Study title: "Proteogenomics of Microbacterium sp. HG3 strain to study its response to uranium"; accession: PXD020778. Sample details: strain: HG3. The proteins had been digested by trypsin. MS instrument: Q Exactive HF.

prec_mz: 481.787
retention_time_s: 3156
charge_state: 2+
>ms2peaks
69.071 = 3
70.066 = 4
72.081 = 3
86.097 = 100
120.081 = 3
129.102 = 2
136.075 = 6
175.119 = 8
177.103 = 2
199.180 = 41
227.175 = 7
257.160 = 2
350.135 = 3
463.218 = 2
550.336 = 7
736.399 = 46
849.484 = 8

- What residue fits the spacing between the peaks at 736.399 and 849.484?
  Measured gap 113.085 versus residue mass 113.084: a match to leucine or isoleucine (L/I).

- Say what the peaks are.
  86.097 L/I immonium, 736.399 y6+, 199.180 a2+, 175.119 y1+, 849.484 y7+, 227.175 b2+, 550.336 y4+, 136.075 Y immonium, 72.081 V immonium, 350.135 GEY internal, 463.218 IGEY internal, 257.160 y2-NH3+

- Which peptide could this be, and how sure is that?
  IIGEYLVR
Reliability: 99%

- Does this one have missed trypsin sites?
  The peptide contains none.

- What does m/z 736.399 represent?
  The peak at m/z 736.399 is the ion y6+, which here means the last 6 residues (GEYLVR), charge 1+.

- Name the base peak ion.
  The peak at m/z 86.097 is assigned to L/I immonium, which represents the immonium ion of leucine or isoleucine.